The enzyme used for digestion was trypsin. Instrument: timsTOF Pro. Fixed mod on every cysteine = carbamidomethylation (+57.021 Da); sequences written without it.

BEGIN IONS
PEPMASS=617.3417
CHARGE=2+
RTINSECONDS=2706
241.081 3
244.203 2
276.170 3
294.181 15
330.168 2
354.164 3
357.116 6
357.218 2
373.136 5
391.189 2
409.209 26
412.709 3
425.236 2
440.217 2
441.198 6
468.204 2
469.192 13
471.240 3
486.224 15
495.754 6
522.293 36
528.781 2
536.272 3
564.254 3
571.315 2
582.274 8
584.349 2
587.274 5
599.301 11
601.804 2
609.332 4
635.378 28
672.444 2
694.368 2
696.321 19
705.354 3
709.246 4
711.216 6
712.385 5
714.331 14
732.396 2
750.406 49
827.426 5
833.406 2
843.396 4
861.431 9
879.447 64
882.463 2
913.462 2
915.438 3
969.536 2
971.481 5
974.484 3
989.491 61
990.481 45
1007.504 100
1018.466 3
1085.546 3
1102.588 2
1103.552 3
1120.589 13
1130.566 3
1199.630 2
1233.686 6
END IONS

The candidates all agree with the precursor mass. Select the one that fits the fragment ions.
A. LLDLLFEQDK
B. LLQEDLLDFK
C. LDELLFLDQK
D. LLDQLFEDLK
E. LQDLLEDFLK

Answer: B (LLQEDLLDFK).

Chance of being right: 99%
Identified fragments:
276.170	y2-H2O
294.181	y2
373.136	internal-QED
409.209	y3
522.293	y4
582.274	b5-NH3
599.301	b5
635.378	y5
712.385	b6
732.396	y6-H2O
750.406	y6
861.431	y7-H2O
879.447	y7
989.491	y8-H2O
990.481	y8-NH3
1007.504	y8
1102.588	y9-H2O
1103.552	y9-NH3
1120.589	y9